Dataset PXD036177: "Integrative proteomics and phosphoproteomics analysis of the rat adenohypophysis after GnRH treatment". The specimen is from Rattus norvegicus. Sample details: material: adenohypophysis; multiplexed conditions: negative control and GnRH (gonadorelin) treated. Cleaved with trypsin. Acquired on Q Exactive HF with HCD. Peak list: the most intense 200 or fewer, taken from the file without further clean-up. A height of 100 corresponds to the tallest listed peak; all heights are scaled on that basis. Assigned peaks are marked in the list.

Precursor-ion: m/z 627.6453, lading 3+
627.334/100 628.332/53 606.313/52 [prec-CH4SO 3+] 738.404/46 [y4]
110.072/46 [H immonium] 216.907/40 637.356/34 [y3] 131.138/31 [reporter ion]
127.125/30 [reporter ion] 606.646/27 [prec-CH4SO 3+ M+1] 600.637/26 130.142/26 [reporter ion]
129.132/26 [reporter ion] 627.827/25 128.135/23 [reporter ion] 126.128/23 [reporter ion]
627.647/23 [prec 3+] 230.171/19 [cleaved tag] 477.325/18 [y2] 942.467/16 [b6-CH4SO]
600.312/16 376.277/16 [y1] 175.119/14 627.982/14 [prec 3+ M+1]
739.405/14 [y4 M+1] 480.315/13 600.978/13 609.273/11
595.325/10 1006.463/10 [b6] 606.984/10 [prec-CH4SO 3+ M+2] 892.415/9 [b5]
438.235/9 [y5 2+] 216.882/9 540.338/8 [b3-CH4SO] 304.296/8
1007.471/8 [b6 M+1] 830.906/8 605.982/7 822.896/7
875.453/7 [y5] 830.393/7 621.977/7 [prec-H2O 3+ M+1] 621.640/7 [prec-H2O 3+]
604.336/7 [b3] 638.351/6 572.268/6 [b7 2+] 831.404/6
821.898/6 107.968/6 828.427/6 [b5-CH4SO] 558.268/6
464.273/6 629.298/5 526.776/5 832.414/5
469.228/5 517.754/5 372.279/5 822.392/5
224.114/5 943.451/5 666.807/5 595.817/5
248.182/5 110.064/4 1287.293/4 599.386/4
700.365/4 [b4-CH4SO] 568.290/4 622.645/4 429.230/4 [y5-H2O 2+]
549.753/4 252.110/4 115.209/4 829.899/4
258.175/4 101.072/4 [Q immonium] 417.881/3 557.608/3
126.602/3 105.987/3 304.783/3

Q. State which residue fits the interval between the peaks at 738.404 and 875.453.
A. The spacing of 137.049 matches histidine (H), whose residue mass is 137.059.

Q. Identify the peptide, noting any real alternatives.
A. [TMT6plex]-M[Oxidation]LNC[Carbamidomethyl]QNHTC[Carbamidomethyl]TK[TMT6plex]
Match confidence: 0.99

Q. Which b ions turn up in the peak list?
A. b3, b5, b6 and b7.

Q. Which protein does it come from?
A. Nuclear transcription factor, X-box binding-like 1 (Nfxl1, F1LNF3), residues 675 to 685; number of other genes with the same peptide: 1.

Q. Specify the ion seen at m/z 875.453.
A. m/z 875.453 is assigned as y5, that is, the last 5 residues (HTCTK), charge 1+.

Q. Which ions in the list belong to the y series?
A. y1, y2, y3, y4 and y5.